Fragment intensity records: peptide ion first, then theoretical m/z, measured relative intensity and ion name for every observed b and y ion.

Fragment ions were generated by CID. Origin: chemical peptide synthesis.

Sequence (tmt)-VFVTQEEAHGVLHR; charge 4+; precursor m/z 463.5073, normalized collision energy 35
804.48 / 20 "b5", 761.89 / 30 "y13²⁺", 688.36 / 10 "y12²⁺", 676.42 / 100 "b4", 638.82 / 550 "y11²⁺", 588.30 / 990 "y10²⁺", 581.35 / 90 "y5", 575.38 / 740 "b3",
559.64 / 20 "b13³⁺", 524.33 / 1000 "y4", 508.26 / 20 "y13³⁺", 476.31 / 340 "b2", 426.22 / 900 "y11³⁺", 425.26 / 70 "y3", 395.23 / 220 "y7²⁺", 392.54 / 250 "y10³⁺",
359.71 / 50 "y6²⁺", 349.85 / 20 "y9³⁺", 312.18 / 30 "y2", 291.18 / 30 "y5²⁺", 213.13 / 20 "y3²⁺", 175.12 / 20 "y1"

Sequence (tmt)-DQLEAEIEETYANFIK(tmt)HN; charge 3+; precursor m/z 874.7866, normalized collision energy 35
1882.89 / 20 "b14", 1735.82 / 30 "b13", 1621.78 / 50 "b12", 1594.81 / 80 "y11", 1550.74 / 40 "b11", 1465.76 / 30 "y10", 1387.68 / 170 "b10", 1336.72 / 90 "y9",
1286.63 / 360 "b9", 1235.67 / 240 "y8", 1177.12 / 880 "b16²⁺", 1157.59 / 400 "b8", 1139.58 / 100 "y17²⁺", 1075.55 / 60 "y16²⁺", 1072.61 / 470 "y7", 1028.55 / 770 "b7",
1019.01 / 20 "y15²⁺", 1001.57 / 460 "y6", 954.49 / 50 "y14²⁺", 918.97 / 20 "y13²⁺", 915.46 / 1000 "b6", 887.53 / 200 "y5", 854.45 / 240 "y12²⁺", 797.91 / 90 "y11²⁺",
786.42 / 330 "b5", 740.46 / 520 "y4", 733.39 / 180 "y10²⁺", 715.38 / 380 "b4", 668.86 / 130 "y9²⁺", 627.38 / 500 "y3", 618.34 / 170 "y8²⁺", 586.34 / 140 "b3",
536.81 / 120 "y7²⁺", 501.29 / 140 "y6²⁺", 473.26 / 50 "b2", 444.27 / 90 "y5²⁺", 370.73 / 30 "y4²⁺", 345.20 / 240 "b1", 314.19 / 30 "y3²⁺", 270.12 / 50 "y2"

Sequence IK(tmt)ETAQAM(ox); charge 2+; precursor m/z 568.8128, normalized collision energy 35
971.57 / 140 "b7", 900.54 / 220 "b6", 772.48 / 140 "b5", 701.44 / 50 "b4", 666.28 / 30 "y6", 600.39 / 40 "b3", 537.23 / 1000 "y5", 512.27 / 10 "y7²⁺",
486.29 / 240 "b7²⁺", 471.35 / 60 "b2", 450.77 / 20 "b6²⁺", 436.19 / 30 "y4", 386.74 / 20 "b5²⁺", 365.15 / 40 "y3", 237.09 / 100 "y2", 166.05 / 20 "y1"

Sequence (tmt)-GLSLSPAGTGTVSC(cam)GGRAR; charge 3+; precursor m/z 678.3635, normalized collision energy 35
1270.72 / 38 "b12", 1178.57 / 19 "y12", 1171.65 / 76 "b11", 1070.60 / 57 "b10", 1020.50 / 57 "y10", 1013.58 / 113 "b9", 963.48 / 38 "y9", 929.99 / 623 "b18²⁺",
912.54 / 208 "b8", 894.47 / 377 "b17²⁺", 873.95 / 226 "y18²⁺", 862.43 / 76 "y8", 855.51 / 321 "b7", 817.41 / 604 "y17²⁺", 784.48 / 38 "b6", 773.89 / 245 "y16²⁺",
763.36 / 245 "y7", 717.35 / 302 "y15²⁺", 687.42 / 1000 "b5", 625.31 / 113 "y13²⁺", 600.39 / 604 "b4", 589.79 / 132 "y12²⁺", 561.28 / 94 "y11²⁺", 516.30 / 132 "y5",
510.75 / 76 "y10²⁺", 487.31 / 377 "b3", 482.24 / 76 "y9²⁺", 459.28 / 76 "y4", 431.72 / 76 "y8²⁺", 402.26 / 38 "y3", 400.28 / 189 "b2", 382.19 / 94 "y7²⁺",
338.67 / 38 "y6²⁺", 287.19 / 151 "b1", 258.65 / 76 "y5²⁺", 246.16 / 57 "y2", 230.14 / 170 "y4²⁺"

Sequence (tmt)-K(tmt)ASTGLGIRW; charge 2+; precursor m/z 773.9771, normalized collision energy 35
1186.76 / 210 "b8", 1073.67 / 170 "b7", 1016.65 / 130 "b6", 960.53 / 450 "y9", 903.57 / 130 "b5", 889.49 / 170 "y8", 846.54 / 90 "b4", 802.46 / 110 "y7",
745.50 / 120 "b3", 701.41 / 160 "y6", 671.93 / 1000 "b9²⁺", 658.47 / 320 "b2", 644.39 / 70 "y5", 593.88 / 420 "b8²⁺", 587.43 / 400 "b1", 537.34 / 390 "b7²⁺",
531.30 / 90 "y4", 508.83 / 160 "b6²⁺", 480.77 / 10 "y9²⁺", 474.28 / 20 "y3", 452.29 / 80 "b5²⁺", 401.73 / 20 "y7²⁺", 361.20 / 30 "y2", 351.21 / 10 "y6²⁺"

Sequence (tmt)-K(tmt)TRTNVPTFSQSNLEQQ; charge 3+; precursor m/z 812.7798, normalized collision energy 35
1278.60 / 40 "y11", 1158.74 / 10 "b6", 1145.63 / 430 "b16²⁺", 1081.60 / 1000 "b15²⁺", 1080.50 / 30 "y9", 1059.67 / 10 "b5", 1017.08 / 450 "b14²⁺", 960.54 / 350 "b13²⁺",
933.43 / 20 "y8", 903.52 / 120 "b12²⁺", 860.00 / 200 "b11²⁺", 846.40 / 30 "y7", 795.97 / 80 "b10²⁺", 752.46 / 210 "b9²⁺", 718.34 / 20 "y6", 678.92 / 250 "b8²⁺",
631.30 / 20 "y5", 628.40 / 10 "b7²⁺", 579.87 / 210 "b6²⁺", 530.34 / 40 "b5²⁺", 517.26 / 10 "y4", 275.14 / 20 "y2"

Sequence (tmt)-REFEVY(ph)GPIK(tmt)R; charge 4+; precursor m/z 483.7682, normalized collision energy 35
791.42 / 30 "b4", 773.90 / 60 "y10²⁺", 709.38 / 130 "y9²⁺", 700.84 / 40 "b9²⁺", 645.46 / 120 "y3", 644.30 / 70 "b8²⁺", 635.84 / 30 "y8²⁺", 595.78 / 450 "b7²⁺",
586.65 / 1000 "b10³⁺", 571.32 / 380 "y7²⁺", 567.27 / 130 "b6²⁺", 532.38 / 30 "y2", 521.79 / 340 "y6²⁺", 516.27 / 40 "y10³⁺", 515.31 / 130 "b2", 473.25 / 100 "y9³⁺",
445.75 / 140 "b5²⁺", 424.23 / 10 "y8³⁺", 400.27 / 190 "y5²⁺", 396.22 / 530 "b4²⁺", 386.27 / 50 "b1", 381.22 / 40 "y7³⁺", 371.76 / 70 "y4²⁺", 331.69 / 130 "b3²⁺",
323.23 / 30 "y3²⁺", 266.69 / 150 "y2²⁺", 258.16 / 180 "b2²⁺", 248.18 / 20 "y4³⁺", 215.83 / 50 "y3³⁺", 193.64 / 60 "b1²⁺", 175.12 / 140 "y1"

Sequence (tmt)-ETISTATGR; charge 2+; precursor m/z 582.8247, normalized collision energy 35
990.53 / 203 "b8", 933.51 / 236 "b7", 832.46 / 351 "b6", 806.44 / 676 "y8", 761.42 / 223 "b5", 705.39 / 236 "y7", 660.38 / 182 "b4", 592.30 / 216 "y6",
573.34 / 1000 "b3", 505.27 / 101 "y5", 460.26 / 236 "b2", 404.23 / 68 "y4", 359.21 / 372 "b1", 333.19 / 34 "y3", 232.14 / 27 "y2", 175.12 / 74 "y1"

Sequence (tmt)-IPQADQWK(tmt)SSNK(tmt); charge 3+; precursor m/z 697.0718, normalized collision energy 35
1021.64 / 20 "y5", 882.49 / 20 "b6", 873.98 / 1000 "y11²⁺", 857.47 / 60 "b11²⁺", 825.45 / 30 "y10²⁺", 800.45 / 20 "b10²⁺", 761.42 / 90 "y9²⁺", 756.93 / 40 "b9²⁺",
754.43 / 240 "b5", 725.91 / 60 "y8²⁺", 713.42 / 80 "b8²⁺", 668.39 / 780 "y7²⁺", 664.38 / 140 "y4", 639.40 / 20 "b4", 604.36 / 70 "y6²⁺", 577.35 / 60 "y3",
568.37 / 10 "b3", 511.32 / 40 "y5²⁺", 490.32 / 30 "y2", 376.28 / 30 "y1", 343.25 / 370 "b1"

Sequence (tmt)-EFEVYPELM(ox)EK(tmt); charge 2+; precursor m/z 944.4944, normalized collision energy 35
1529.78 / 67 "y10", 1512.71 / 44 "b10", 1383.67 / 44 "b9", 1382.71 / 44 "y9", 1253.66 / 111 "y8", 1236.64 / 67 "b8", 1154.60 / 311 "y7", 1123.55 / 133 "b7",
994.51 / 22 "b6", 991.53 / 578 "y6", 897.46 / 1000 "b5", 894.48 / 67 "y5", 765.44 / 89 "y4", 734.39 / 733 "b4", 652.35 / 44 "y3", 635.32 / 667 "b3",
506.28 / 133 "b2", 505.32 / 67 "y2", 376.28 / 156 "y1", 359.21 / 133 "b1"

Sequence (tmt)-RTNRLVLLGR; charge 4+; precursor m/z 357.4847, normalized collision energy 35
670.46 / 79 "y6", 626.91 / 32 "b9²⁺", 601.36 / 16 "b3", 557.38 / 127 "y5", 541.85 / 111 "b7²⁺", 521.33 / 127 "y9²⁺", 485.31 / 95 "b6²⁺", 470.81 / 920 "y8²⁺",
458.31 / 492 "y4", 435.78 / 48 "b5²⁺", 418.27 / 603 "b9³⁺", 413.78 / 317 "y7²⁺", 399.27 / 238 "b8³⁺", 386.27 / 16 "b1", 379.24 / 143 "b4²⁺", 361.57 / 48 "b7³⁺",
345.22 / 1000 "y3", 335.73 / 32 "y6²⁺", 323.88 / 238 "b6³⁺", 314.21 / 286 "y8³⁺", 301.18 / 111 "b3²⁺", 290.85 / 159 "b5³⁺", 279.19 / 32 "y5²⁺", 276.19 / 48 "y7³⁺",
253.16 / 476 "b4³⁺", 244.16 / 127 "b2²⁺", 232.14 / 492 "y2", 229.66 / 48 "y4²⁺", 193.64 / 95 "b1²⁺", 175.12 / 190 "y1", 173.12 / 63 "y3²⁺", 116.57 / 32 "y2²⁺"

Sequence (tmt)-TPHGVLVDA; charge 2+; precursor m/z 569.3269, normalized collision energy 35
834.50 / 50 "b6", 807.44 / 10 "y8", 721.42 / 140 "b5", 622.35 / 20 "b4", 524.80 / 720 "b8²⁺", 516.30 / 10 "y5", 467.29 / 480 "b7²⁺", 417.76 / 1000 "b6²⁺",
417.23 / 50 "y4", 404.22 / 100 "y8²⁺", 361.21 / 420 "b5²⁺", 331.22 / 40 "b1", 311.68 / 140 "b4²⁺", 304.15 / 10 "y3", 205.08 / 10 "y2"